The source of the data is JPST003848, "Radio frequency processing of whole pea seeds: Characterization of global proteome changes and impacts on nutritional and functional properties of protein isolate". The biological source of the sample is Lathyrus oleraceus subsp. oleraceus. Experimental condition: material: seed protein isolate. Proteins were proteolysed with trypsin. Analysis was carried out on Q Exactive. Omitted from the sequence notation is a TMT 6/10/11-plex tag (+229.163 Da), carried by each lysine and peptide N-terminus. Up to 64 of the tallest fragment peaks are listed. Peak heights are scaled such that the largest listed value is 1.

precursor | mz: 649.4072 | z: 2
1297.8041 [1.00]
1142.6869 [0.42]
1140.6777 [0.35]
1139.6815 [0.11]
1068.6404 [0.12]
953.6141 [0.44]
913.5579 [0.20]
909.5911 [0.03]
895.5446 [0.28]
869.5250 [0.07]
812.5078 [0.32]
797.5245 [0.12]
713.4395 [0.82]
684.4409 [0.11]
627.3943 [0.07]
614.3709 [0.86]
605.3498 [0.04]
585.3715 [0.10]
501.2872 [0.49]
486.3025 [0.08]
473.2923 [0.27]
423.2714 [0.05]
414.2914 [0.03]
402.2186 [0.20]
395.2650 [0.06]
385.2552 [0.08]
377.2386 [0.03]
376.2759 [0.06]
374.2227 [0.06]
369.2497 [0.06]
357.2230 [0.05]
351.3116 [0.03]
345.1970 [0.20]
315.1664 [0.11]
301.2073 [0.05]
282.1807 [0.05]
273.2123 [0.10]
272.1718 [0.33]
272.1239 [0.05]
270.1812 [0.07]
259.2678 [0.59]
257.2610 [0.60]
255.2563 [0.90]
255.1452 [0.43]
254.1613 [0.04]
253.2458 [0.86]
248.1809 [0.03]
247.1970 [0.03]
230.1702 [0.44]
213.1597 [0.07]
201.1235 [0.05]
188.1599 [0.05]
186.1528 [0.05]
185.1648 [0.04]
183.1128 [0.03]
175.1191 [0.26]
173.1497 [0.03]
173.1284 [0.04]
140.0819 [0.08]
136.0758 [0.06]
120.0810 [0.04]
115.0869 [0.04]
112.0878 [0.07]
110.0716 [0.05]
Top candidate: DGVLVVTIPR (almost certain)
Formula: C56[13C]4H105N14[15N]O16
Mass error: +2.3 ppm
Explained intensity: 59%
Cleavages seen: 9 of 9
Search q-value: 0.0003
Protein: SHSP domain-containing protein (KIW84_077034, A0A9D4VZS2)
Position in protein: 190-199
Organism: Pisum sativum
Residues whose order the peaks leave open: none
Labelled peaks:
1297.8041 [1.00] <parent>
1142.6869 [0.42] <?>
1140.6777 [0.35] <?>
1139.6815 [0.11] <?>
1068.6404 [0.12] <?>
953.6141 [0.44] <y9>
913.5579 [0.20] <b7>
909.5911 [0.03] <?>
895.5446 [0.28] <b7-H2O>
869.5250 [0.07] <?>
812.5078 [0.32] <b6>
797.5245 [0.12] <y7>
713.4395 [0.82] <b5>
684.4409 [0.11] <y6>
627.3943 [0.07] <?>
614.3709 [0.86] <b4>
605.3498 [0.04] <?>
585.3715 [0.10] <y5>
501.2872 [0.49] <b3>
486.3025 [0.08] <y4>
473.2923 [0.27] <a3>
423.2714 [0.05] <?>
414.2914 [0.03] <?>
402.2186 [0.20] <b2>
395.2650 [0.06] <?>
385.2552 [0.08] <y3>
377.2386 [0.03] <?>
376.2759 [0.06] <?>
374.2227 [0.06] <a2>
369.2497 [0.06] <internal-GVLV>
357.2230 [0.05] <?>
351.3116 [0.03] <?>
345.1970 [0.20] <b1>
315.1664 [0.11] <?>
301.2073 [0.05] <?>
282.1807 [0.05] <?>
273.2123 [0.10] <?>
272.1718 [0.33] <y2>
272.1239 [0.05] <?>
270.1812 [0.07] <internal-GVL>
259.2678 [0.59] <?>
257.2610 [0.60] <?>
255.2563 [0.90] <?>
255.1452 [0.43] <y2-NH3>
254.1613 [0.04] <y2-H2O>
253.2458 [0.86] <?>
248.1809 [0.03] <?>
247.1970 [0.03] <?>
230.1702 [0.44] <whole tag>
213.1597 [0.07] <internal-VL>
201.1235 [0.05] <internal-VT>
188.1599 [0.05] <?>
186.1528 [0.05] <?>
185.1648 [0.04] <internal-VL-CO>
183.1128 [0.03] <internal-VT-H2O>
175.1191 [0.26] <y1>
173.1497 [0.03] <?>
173.1284 [0.04] <internal-VT-CO>
140.0819 [0.08] <?>
136.0758 [0.06] <?>
120.0810 [0.04] <?>
115.0869 [0.04] <?>
112.0878 [0.07] <immonium R-NH3>
110.0716 [0.05] <?>